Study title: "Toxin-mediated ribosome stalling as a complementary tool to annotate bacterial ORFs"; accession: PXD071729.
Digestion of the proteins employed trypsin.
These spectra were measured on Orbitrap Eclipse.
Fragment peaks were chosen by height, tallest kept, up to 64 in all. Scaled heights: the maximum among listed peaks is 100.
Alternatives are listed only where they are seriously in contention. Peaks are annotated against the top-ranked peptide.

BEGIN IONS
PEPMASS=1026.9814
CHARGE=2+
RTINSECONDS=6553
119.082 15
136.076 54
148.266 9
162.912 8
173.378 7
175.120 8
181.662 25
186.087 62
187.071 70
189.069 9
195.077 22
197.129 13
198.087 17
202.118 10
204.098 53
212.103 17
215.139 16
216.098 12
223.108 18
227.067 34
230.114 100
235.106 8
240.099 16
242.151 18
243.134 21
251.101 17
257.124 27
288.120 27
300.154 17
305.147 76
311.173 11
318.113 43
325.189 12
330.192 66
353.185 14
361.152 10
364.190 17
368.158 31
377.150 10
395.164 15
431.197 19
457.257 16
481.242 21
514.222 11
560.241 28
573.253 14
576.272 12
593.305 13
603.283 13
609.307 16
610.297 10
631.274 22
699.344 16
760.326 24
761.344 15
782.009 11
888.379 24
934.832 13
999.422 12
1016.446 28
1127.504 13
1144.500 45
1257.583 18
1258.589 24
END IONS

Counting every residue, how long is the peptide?
Length: 18 residues.

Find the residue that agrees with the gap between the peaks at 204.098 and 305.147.
The residue matching the gap of 101.049 is threonine (T), residue mass 101.048.

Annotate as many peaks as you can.
204.098	y2 +QG
305.147	y3 +T
189.069	b2 +MG
318.113	b3 +E
431.197	b4 +L
560.241	b5 +E
631.274	b6 +A
760.326	b7 +E
888.379	b8 +Q
1016.446	b9 +Q
1144.500	b10 +Q
1257.583	b11 +L
186.087	y2-H2O
187.071	y2-NH3
288.120	y3-NH3
999.422	b9-NH3
603.283	a6
300.154	int. GEL
364.190	int. SYI
136.076	imm(Y)
1258.589	b11 M+1

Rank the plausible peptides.
MGELEAEQQQLQSYITQG 0.99

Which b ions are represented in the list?
b2, b3, b4, b5, b6, b7, b8, b9, b10 and b11.

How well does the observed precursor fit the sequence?
Error +0.6 ppm vs. calculated m/z 1026.9808.

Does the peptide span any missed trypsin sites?
No, none.

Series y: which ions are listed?
y2 and y3.